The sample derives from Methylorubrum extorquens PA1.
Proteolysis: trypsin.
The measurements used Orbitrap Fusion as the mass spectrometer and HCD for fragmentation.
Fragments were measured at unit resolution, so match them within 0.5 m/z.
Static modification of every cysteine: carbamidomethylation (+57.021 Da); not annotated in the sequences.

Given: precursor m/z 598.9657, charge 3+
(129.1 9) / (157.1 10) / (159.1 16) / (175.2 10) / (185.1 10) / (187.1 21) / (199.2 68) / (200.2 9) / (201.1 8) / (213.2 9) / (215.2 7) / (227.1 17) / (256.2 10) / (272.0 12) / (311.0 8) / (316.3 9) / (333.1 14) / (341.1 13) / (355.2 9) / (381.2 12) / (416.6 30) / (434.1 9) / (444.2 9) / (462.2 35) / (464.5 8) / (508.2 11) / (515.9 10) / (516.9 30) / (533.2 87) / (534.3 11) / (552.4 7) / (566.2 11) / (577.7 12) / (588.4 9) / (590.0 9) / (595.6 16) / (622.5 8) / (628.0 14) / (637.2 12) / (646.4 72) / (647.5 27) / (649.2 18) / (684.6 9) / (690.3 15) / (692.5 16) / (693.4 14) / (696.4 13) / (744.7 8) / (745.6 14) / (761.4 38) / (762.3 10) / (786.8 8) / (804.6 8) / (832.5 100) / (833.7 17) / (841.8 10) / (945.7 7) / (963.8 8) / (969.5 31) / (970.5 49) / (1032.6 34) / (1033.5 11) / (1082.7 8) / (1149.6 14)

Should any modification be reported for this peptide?
Yes, the peptide bears oxidation on M9.

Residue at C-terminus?
R (arginine).

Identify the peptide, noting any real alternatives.
RFEADAAAM[Oxidation]AVLAETGR
Confidence: secure
Also possible: -

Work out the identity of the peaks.
832.5,b8+
533.2,y5+
646.4,y6+
761.4,b7+
462.2,y4+
1032.6,b10-H2O+
516.9,b10-H2O++
416.6,b8++
647.5,y6+ 13C
690.3,b6+
333.1,y3+
1149.6,b11+
745.6,y7+
381.2,b7++
1033.5,b10-H2O+ 13C
534.3,y5+ 13C
157.1,y1-H2O+
175.2,y1+
762.3,b7+ 13C
129.1,a1+
316.3,y3-NH3+
444.2,y4-H2O+
963.8,y9+
945.7,y9-H2O+
215.2,y2-NH3+

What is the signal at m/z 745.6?
m/z 745.6 corresponds to y7+, i.e. the last 7 residues (VLAETGR), charge 1+.